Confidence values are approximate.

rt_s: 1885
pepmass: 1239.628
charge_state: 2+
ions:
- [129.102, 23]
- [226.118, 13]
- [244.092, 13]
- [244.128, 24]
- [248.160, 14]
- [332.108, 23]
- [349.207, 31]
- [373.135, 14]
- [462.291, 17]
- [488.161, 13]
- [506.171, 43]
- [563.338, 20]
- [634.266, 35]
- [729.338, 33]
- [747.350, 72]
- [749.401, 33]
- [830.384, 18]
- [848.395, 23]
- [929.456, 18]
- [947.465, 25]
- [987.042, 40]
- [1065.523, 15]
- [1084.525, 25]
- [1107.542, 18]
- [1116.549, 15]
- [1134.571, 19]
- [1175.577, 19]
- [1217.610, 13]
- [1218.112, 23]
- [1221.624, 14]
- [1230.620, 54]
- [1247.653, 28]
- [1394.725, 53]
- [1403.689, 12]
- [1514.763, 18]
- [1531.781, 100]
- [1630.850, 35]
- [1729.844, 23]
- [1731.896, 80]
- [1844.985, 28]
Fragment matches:
  129.102 y1-H2O
  244.092 b3-H2O
  244.128 internal-DK
  248.160 y2
  332.108 internal-SED
  349.207 y3
  373.135 b4-H2O
  462.291 y4
  488.161 b5-H2O
  506.171 b5
  563.338 y5
  634.266 b6
  729.338 b7-H2O
  747.350 b7
  749.401 y7
  830.384 b8-H2O
  848.395 b8
  929.456 b9-H2O
  947.465 b9
  987.042 y17^2+
  1065.523 b19^2+
  1084.525 b10
  1107.542 b20-NH3^2+
  1134.571 y10
  1230.620 parent-H2O^2+
  1247.653 y11
  1394.725 y12
  1514.763 y13-NH3
  1531.781 y13
  1630.850 y14
  1729.844 b15
  1731.896 y15
  1844.985 y16
Assignment: SSSEDKITVHFINRDGETLTTK
Chance of being right: 0.99
Modifications: none
Theoretical neutral mass: 2477.2398 Da
Share of listed intensity explained: 90%
Backbone bonds with an ion: 13 of 21
Protein match: Adrenodoxin, mitochondrial (FDX1, P10109)
Position in protein: 61-82
Protein's organism: Homo sapiens
Residues whose order the peaks leave open: S1-D5, N13-D15, G16-E17, T21-K22

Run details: Biological source: Homo sapiens. Recorded for this sample: clinical group: histologically normal; time: fetal; material: testis; extract: basic reversed-phase peptide fractionation; method: basic reversed-phase fractionation, LTQ Orbitrap Elite; fraction: 14. Cleavage enzyme: trypsin. Fragmented using HCD.